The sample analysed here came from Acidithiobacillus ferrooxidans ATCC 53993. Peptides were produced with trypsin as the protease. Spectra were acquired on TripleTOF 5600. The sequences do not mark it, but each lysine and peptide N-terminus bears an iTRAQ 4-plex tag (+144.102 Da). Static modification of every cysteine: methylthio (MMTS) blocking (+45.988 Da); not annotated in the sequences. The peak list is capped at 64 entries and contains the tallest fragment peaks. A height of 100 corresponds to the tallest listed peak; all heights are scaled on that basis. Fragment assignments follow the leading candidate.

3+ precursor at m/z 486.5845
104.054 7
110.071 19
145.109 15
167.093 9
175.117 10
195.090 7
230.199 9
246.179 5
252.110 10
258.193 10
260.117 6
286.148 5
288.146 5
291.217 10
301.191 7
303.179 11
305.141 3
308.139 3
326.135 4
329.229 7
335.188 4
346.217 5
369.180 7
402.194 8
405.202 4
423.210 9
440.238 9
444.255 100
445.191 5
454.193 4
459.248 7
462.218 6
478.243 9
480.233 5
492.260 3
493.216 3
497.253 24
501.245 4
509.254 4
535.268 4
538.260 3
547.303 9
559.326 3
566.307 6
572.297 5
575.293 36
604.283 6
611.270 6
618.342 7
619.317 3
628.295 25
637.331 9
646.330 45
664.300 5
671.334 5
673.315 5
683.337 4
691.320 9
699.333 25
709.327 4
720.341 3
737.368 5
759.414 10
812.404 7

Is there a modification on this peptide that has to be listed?
Modifications to report: none.

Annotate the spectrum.
175.12 y1+ +R
303.18 y3+ +GA
440.24 y4+ +H
497.25 y5+ +G
628.30 y6+ +M
699.33 y7+ +A
812.40 y8+ +L
258.19 b1+ +I
329.23 b2+ +A
444.26 b3+ +D
575.29 b4+ +M
646.33 b5+ +A
759.41 b6+ +L
286.15 y3-NH3+
423.21 y4-NH3+
480.23 y5-NH3+
611.27 y6-NH3+
230.20 a1+
547.30 a4+
252.11 GHG internal
104.05 imm(M)
110.07 imm(H)
145.11 cleaved tag

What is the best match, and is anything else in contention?
IADMALAMGHGAR (confidence 0.99)